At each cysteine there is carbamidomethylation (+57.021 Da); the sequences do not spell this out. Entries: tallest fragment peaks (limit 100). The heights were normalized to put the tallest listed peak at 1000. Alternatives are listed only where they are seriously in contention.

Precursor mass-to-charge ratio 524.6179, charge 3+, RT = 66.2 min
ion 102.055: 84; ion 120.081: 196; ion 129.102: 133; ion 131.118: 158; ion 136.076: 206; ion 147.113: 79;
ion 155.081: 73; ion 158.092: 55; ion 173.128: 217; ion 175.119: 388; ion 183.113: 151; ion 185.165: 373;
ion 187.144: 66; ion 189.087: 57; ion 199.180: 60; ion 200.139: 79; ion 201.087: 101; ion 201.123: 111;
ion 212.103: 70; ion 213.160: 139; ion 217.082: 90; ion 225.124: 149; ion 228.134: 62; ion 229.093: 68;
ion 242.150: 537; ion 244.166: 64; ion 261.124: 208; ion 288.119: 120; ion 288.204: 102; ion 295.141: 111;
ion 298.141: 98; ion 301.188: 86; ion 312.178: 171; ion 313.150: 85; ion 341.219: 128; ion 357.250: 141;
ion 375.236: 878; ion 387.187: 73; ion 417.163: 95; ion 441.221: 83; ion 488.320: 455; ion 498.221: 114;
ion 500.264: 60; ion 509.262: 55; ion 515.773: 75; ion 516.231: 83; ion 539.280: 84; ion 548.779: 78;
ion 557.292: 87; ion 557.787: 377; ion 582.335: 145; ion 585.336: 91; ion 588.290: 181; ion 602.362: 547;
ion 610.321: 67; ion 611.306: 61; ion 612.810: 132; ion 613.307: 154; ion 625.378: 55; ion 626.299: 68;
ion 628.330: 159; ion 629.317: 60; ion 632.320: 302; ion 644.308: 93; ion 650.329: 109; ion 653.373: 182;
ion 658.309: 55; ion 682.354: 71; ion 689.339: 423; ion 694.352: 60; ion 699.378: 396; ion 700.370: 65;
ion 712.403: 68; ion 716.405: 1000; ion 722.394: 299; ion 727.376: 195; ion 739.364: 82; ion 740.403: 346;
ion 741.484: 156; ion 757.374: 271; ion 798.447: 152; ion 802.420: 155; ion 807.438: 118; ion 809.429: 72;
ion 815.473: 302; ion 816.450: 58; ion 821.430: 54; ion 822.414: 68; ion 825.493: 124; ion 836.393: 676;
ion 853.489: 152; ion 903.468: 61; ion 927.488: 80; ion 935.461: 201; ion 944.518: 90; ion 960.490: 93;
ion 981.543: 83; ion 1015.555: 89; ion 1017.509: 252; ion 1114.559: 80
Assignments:
y1	175.119
y2	288.204
y3	375.236
y4	488.320
y5	602.362
y6	716.405
y7	815.473
y8	944.518
y9	1015.555
b2	242.150
b3	341.219
b5	557.292
b6	628.330
b7	757.374
y1-NH3	158.092
y5-NH3	585.336
y6-NH3	699.378
y7-NH3	798.447
y8-NH3	927.488
b2-NH3	225.124
b5-H2O	539.280
b6-H2O	610.321
b6-NH3	611.306
b7-H2O	739.364
int(SEA)	288.119
int(VSEA)	387.187
int(SEAE)	417.163
immonium E	102.055
Match: LQVSEAEVNNISIR (0.99)
Modifications: none | Molecular formula: C66H114N20O24 | Matched intensity: 40% | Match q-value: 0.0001 | Neutral mass: 1570.832 Da | Order taken from the database: L1-Q2, S4-E5

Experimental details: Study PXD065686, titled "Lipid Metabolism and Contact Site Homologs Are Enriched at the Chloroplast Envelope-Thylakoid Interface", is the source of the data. Sampled organism(s): Lathyrus oleraceus. Conditions of this sample: material: chloroplast membrane fraction; extract: sucrose gradient membrane fraction, in-gel tryptic digest. Proteins were proteolysed with trypsin. Tandem mass spectra were obtained on Orbitrap Eclipse.